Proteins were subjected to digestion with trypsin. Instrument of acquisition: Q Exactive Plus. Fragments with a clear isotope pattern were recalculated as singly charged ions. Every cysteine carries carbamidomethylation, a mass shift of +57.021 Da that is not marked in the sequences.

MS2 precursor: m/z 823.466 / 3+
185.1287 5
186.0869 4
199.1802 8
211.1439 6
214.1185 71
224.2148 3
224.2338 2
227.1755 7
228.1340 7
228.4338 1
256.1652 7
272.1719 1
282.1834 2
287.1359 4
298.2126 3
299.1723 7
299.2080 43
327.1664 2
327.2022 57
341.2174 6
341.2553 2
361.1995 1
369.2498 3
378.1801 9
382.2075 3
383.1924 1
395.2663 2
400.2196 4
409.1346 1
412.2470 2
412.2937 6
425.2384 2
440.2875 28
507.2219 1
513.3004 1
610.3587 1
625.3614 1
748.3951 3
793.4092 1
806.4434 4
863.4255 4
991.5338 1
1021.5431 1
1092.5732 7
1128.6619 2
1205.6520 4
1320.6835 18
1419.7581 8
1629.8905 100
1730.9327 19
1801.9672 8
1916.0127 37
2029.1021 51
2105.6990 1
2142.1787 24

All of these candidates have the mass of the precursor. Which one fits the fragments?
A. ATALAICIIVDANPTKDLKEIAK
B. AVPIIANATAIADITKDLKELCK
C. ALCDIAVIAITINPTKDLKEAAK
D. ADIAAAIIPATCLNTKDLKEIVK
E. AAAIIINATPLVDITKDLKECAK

Choice E (AAAIIINATPLVDITKDLKECAK).

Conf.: 99%
What each peak is:
185.1287	AI internal
186.0869	NA internal
199.1802	II-CO internal
211.1439	PL internal
214.1185	b3
227.1755	II internal
228.1340	IN internal
256.1652	AAI internal
287.1359	NAT internal
298.2126	AII internal
299.1723	INA internal
299.2080	a4
327.2022	b4
341.2174	IIN internal
369.2498	AAII internal
378.1801	y3
400.2196	INAT internal
412.2937	a5
425.2384	PLVD internal
440.2875	b5
507.2219	y4
748.3951	y6
806.4434	y14-H2O²⁺
863.4255	y7
991.5338	y8
1092.5732	y9
1205.6520	y10
1320.6835	y11
1419.7581	y12
1629.8905	y14
1730.9327	y15
1801.9672	y16
1916.0127	y17
2029.1021	y18
2142.1787	y19